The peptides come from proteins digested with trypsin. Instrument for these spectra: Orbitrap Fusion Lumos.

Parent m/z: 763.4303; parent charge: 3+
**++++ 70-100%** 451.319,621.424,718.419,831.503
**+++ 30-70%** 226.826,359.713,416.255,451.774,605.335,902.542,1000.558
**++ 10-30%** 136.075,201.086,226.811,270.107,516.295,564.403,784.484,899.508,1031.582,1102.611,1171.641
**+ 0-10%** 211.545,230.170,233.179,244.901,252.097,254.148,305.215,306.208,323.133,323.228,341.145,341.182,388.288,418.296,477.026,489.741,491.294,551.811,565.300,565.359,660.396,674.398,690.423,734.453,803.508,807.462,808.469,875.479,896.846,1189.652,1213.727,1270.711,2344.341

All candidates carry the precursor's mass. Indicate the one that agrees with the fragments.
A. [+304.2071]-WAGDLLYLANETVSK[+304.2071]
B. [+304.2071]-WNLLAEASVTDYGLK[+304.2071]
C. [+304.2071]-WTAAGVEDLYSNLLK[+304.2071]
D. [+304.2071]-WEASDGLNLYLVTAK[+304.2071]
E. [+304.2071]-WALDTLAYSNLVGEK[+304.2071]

(B)

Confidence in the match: almost certain, 99%
Assigned peaks: 718.419 (b3), 451.319 (y1), 621.424 (y3), 831.503 (b4), 902.542 (b5), 605.335 (b2), 1000.558 (y6), 784.484 (y4), 1031.582 (b6), 564.403 (y2), 1171.641 (b8-18), 899.508 (y5), 1102.611 (b7), 201.086 (internal-AE), 136.075 (immonium Y), 305.215 (whole tag), 690.423 (a3), 491.294 (b1), 1189.652 (b8), 1270.711 (b9-18), 803.508 (a4)